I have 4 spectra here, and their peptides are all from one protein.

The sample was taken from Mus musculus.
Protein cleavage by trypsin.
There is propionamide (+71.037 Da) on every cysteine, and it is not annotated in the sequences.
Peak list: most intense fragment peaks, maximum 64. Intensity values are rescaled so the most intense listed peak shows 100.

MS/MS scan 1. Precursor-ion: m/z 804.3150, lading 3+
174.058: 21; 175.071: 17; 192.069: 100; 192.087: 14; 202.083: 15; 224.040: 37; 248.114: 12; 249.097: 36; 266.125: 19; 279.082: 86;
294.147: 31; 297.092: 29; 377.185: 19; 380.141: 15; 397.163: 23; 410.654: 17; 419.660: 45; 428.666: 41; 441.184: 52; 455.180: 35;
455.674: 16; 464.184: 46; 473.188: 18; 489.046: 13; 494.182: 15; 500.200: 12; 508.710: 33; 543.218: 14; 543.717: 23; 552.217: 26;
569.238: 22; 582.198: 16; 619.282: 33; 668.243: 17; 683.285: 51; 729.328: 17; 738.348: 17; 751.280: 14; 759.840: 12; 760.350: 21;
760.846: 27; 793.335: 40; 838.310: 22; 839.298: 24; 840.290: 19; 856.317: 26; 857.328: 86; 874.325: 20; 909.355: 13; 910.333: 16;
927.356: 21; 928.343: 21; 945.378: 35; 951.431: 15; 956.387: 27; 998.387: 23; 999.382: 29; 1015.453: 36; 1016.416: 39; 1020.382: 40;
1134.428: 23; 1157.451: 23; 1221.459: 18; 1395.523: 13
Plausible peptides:
* QHMDSSTSAASSSNYCNQM[+15.9949]M[+15.9949]K, probability 0.99
Marked peaks: 294.147 -> y2, 441.184 -> y3, 569.238 -> y4, 683.285 -> y5, 857.328 -> y6, 1020.382 -> y7, 1134.428 -> y8, 1221.459 -> y9, 1395.523 -> y11, 266.125 -> b2, 397.163 -> b3, 874.325 -> b8, 945.378 -> b9, 473.188 -> b9²⁺, 1016.416 -> b10, 508.710 -> b10²⁺, 552.217 -> b11²⁺, 377.185 -> y3-CH4SO, 619.282 -> y5-CH4SO, 793.335 -> y6-CH4SO, 840.290 -> y6-NH3, 956.387 -> y7-CH4SO, 248.114 -> b2-H2O, 249.097 -> b2-NH3, 380.141 -> b3-NH3, 494.182 -> b4-H2O, 582.198 -> b5-NH3, 668.243 -> b6-H2O, 856.317 -> b8-H2O, 428.666 -> b8-H2O²⁺, 927.356 -> b9-H2O, 928.343 -> b9-NH3, 464.184 -> b9-H2O²⁺, 998.387 -> b10-H2O, 999.382 -> b10-NH3, 500.200 -> b10-NH3²⁺, 543.218 -> b11-H2O²⁺, 543.717 -> b11-NH3²⁺, 175.071 -> int. SS, 202.083 -> int. SN

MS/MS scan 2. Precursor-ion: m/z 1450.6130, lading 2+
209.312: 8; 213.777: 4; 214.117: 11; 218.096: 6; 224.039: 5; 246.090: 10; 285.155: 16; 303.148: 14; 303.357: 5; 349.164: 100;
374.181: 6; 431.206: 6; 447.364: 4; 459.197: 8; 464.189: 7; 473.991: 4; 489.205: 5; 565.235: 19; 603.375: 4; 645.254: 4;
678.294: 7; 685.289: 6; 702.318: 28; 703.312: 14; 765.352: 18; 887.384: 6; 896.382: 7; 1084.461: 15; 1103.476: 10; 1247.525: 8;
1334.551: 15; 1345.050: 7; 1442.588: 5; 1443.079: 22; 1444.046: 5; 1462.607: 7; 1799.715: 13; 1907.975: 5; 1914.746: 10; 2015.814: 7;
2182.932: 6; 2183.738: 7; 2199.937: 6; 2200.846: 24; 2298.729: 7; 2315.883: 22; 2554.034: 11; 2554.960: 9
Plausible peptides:
* NVACKNGQTNCYQSYSTMSITDCR, probability 0.90
Marked peaks: 349.164 -> y2, 464.189 -> y3, 565.235 -> y4, 765.352 -> y6, 896.382 -> y7, 1084.461 -> y9, 1247.525 -> y10, 1334.551 -> y11, 1462.607 -> y12, 1799.715 -> y14, 2199.937 -> y18, 214.117 -> b2, 285.155 -> b3, 459.197 -> b4, 431.206 -> a4, 246.090 -> int. AC, 374.181 -> int. ACK

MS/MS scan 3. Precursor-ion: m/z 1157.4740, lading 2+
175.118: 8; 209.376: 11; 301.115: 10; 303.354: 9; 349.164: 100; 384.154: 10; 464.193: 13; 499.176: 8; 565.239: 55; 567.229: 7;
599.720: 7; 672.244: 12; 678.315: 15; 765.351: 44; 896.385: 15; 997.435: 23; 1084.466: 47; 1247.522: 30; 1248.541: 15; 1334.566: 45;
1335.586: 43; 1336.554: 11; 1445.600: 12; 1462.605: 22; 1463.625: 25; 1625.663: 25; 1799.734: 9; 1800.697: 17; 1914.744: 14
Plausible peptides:
* NGQTNCYQSYSTMSITDCR, probability 0.99
Marked peaks: 175.118 -> y1, 349.164 -> y2, 464.193 -> y3, 565.239 -> y4, 678.315 -> y5, 765.351 -> y6, 896.385 -> y7, 997.435 -> y8, 1084.466 -> y9, 1247.522 -> y10, 1334.566 -> y11, 1462.605 -> y12, 1625.663 -> y13, 1799.734 -> y14, 1445.600 -> y12-NH3, 384.154 -> b4-NH3, 672.244 -> b6-NH3

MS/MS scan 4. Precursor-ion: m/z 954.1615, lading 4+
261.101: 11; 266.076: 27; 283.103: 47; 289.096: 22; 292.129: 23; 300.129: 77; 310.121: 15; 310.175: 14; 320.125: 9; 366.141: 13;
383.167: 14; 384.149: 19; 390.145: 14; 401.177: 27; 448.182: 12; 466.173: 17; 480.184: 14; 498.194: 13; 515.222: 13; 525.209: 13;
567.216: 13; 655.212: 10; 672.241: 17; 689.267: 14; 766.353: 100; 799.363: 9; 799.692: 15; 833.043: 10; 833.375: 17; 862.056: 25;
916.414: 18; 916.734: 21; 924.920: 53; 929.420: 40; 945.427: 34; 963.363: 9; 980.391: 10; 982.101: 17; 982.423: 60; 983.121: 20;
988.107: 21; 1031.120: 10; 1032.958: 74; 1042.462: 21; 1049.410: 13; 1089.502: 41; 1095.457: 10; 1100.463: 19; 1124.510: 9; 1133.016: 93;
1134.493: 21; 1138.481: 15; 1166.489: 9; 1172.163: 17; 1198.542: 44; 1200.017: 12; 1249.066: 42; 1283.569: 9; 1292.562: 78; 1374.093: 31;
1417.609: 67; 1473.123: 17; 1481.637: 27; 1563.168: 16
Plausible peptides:
* NGQTNCYQSYSTMSITDCRETGSSKYPNCAYK, probability 0.99
Marked peaks: 310.175 -> y2, 766.353 -> y6, 929.420 -> y7, 924.920 -> y15²⁺, 982.423 -> y16²⁺, 1032.958 -> y17²⁺, 1089.502 -> y18²⁺, 1133.016 -> y19²⁺, 1198.542 -> y20²⁺, 799.363 -> y20³⁺, 1249.066 -> y21²⁺, 833.043 -> y21³⁺, 1292.562 -> y22²⁺, 862.056 -> y22³⁺, 1374.093 -> y23²⁺, 916.414 -> y23³⁺, 1417.609 -> y24²⁺, 945.427 -> y24³⁺, 1481.637 -> y25²⁺, 988.107 -> y25³⁺, 1563.168 -> y26²⁺, 1042.462 -> y26³⁺, 1100.463 -> y27³⁺, 1138.481 -> y28³⁺, 1172.163 -> y29³⁺, 300.129 -> b3, 401.177 -> b4, 515.222 -> b5, 689.267 -> b6, 980.391 -> b8, 1124.510 -> y19-NH3²⁺, 1283.569 -> y22-H2O²⁺, 1473.123 -> y25-NH3²⁺, 283.103 -> b3-NH3, 383.167 -> b4-H2O, 384.149 -> b4-NH3, 498.194 -> b5-NH3, 672.241 -> b6-NH3, 963.363 -> b8-NH3, 1049.410 -> b9-H2O, 261.101 -> int. NC-CO, 289.096 -> int. NC, 292.129 -> int. YQ, 320.125 -> int. STM, 390.145 -> int. TNC, 466.173 -> int. CYQ, 799.692 -> y20³⁺ isotope, 833.375 -> y21³⁺ isotope

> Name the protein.
Ribonuclease pancreatic (RNASE1, P61823, Bos taurus).

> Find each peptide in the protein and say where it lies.
QHMDSSTSAASSSNYCNQMMK (37-57), NVACKNGQTNCYQSYSTMSITDCR (88-111), NGQTNCYQSYSTMSITDCR (93-111), NGQTNCYQSYSTMSITDCRETGSSKYPNCAYK (93-124).

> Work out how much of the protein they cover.
The sequence coverage is 58 of 150 residues, equal to 39%.